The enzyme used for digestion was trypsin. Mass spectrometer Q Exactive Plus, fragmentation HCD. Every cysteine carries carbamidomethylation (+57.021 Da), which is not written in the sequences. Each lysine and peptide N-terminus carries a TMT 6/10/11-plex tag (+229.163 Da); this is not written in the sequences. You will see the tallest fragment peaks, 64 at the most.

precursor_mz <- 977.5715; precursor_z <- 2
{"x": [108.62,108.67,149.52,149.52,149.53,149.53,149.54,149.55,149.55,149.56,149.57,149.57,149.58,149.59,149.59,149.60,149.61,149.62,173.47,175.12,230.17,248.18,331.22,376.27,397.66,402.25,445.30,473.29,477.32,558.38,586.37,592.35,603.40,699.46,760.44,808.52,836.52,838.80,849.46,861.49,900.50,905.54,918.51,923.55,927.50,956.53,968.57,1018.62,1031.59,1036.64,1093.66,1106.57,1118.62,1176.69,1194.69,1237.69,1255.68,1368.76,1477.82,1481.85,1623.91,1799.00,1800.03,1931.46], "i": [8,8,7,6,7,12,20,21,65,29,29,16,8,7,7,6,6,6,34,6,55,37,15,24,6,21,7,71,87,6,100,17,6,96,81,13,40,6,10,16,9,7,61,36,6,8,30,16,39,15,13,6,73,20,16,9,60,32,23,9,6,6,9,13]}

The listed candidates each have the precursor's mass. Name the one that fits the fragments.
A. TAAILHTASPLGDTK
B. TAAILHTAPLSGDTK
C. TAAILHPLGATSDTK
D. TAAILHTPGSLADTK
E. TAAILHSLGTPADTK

Choice E (TAAILHSLGTPADTK). Matching the b and y ions to the spectrum gives 15 for A, 15 for B, 15 for C, 15 for D and 23 for E.

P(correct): 99%
Peak annotations:
* 376.27 = y1+
* 477.32 = y2+
* 592.35 = y3+
* 760.44 = y5+
* 861.49 = y6+
* 918.51 = y7+
* 1031.59 = y8+
* 1118.62 = y9+
* 1255.68 = y10+
* 1368.76 = y11+
* 1481.85 = y12+
* 1623.91 = y14+
* 331.22 = b1+
* 402.25 = b2+
* 473.29 = b3+
* 586.37 = b4+
* 699.46 = b5+
* 836.52 = b6+
* 923.55 = b7+
* 1036.64 = b8+
* 1093.66 = b9+
* 1194.69 = b10+
* 1477.82 = b13+
* 900.50 = y7-H2O+
* 905.54 = b7-H2O+
* 1018.62 = b8-H2O+
* 1176.69 = b10-H2O+
* 445.30 = a3+
* 558.38 = a4+
* 808.52 = a6+
* 968.57 = precursor-H2O++
* 230.17 = tag ion